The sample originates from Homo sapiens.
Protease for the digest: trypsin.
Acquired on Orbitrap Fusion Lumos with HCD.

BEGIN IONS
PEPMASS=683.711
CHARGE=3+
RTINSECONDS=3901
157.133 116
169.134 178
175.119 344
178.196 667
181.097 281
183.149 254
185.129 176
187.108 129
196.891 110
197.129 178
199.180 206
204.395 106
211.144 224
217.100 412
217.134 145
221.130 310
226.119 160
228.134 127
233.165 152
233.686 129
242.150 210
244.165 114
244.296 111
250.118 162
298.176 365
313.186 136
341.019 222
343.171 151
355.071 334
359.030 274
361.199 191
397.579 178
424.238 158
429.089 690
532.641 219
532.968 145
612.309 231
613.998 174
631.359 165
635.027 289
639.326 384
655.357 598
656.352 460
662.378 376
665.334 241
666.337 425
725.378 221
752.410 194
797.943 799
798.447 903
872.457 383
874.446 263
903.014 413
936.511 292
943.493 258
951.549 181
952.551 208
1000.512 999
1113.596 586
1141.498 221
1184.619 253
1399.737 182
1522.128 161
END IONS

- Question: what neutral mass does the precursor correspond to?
  Multiplying (m/z − 1.00728) by 3 gives a neutral mass of 2048.111 Da.

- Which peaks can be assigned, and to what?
  175.119 y1
181.097 b2-CH4SO
217.100 a2
242.150 internal-ALG
298.176 internal-PVT
313.186 internal-ALGA
361.199 y2
612.309 y4
662.378 p-CH4SO^3
725.378 y5
752.410 b7
797.943 y14^2
798.447 y14^2 13C
872.457 y6
903.014 y16^2
936.511 b9
943.493 y7
951.549 y17^2
1000.512 y8
1113.596 y9
1184.619 y10

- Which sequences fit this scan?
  {"M[Oxidation]PPLPVTLALGAFLNHWR": 0.99}

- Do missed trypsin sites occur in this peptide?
  Zero missed sites.